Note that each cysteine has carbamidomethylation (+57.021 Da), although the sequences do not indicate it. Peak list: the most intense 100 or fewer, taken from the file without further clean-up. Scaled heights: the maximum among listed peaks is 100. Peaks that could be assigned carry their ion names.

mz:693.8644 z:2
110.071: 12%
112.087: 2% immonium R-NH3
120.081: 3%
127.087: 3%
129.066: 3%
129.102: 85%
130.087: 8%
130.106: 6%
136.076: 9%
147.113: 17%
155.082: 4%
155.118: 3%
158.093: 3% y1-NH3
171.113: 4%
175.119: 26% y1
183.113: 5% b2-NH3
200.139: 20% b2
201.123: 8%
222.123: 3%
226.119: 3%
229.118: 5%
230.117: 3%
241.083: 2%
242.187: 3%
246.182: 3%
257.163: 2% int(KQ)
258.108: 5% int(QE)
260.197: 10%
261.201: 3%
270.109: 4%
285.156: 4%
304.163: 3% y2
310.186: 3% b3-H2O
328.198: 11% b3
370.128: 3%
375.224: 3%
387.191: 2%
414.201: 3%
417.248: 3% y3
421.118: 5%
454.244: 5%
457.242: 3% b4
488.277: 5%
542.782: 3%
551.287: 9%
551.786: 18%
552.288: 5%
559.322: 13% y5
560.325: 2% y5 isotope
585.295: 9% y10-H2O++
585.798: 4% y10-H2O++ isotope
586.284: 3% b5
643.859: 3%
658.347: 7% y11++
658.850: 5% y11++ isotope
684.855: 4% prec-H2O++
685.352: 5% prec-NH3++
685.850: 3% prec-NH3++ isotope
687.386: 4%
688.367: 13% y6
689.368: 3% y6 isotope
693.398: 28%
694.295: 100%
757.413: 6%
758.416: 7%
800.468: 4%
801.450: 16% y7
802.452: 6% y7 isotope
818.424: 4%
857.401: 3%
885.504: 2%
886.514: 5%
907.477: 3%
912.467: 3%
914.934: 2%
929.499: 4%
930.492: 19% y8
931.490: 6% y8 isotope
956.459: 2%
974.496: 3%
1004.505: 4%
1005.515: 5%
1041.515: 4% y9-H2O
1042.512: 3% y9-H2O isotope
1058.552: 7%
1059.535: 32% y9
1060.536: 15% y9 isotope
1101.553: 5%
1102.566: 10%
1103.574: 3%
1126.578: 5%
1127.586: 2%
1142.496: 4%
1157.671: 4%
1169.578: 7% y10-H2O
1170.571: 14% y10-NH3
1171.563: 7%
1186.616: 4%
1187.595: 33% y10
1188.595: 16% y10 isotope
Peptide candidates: {"AKQEELEAALQ(deam)R": "very high, 99%"}
Chemical formula: C58H99N17O22
Theoretical neutral mass: 1385.7151 Da
From protein: Keratin, type II cytoskeletal 7 (KRT7, P08729)
Protein positions: 352-363
Taxon: Homo sapiens
Precursor neutral mass: 1385.714 Da
Order not fixed by the main ion series: none

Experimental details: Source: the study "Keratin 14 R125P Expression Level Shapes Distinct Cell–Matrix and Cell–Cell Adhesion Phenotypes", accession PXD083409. Organism: Homo sapiens. For digestion, trypsin was used. Analysis was carried out on Q Exactive HF.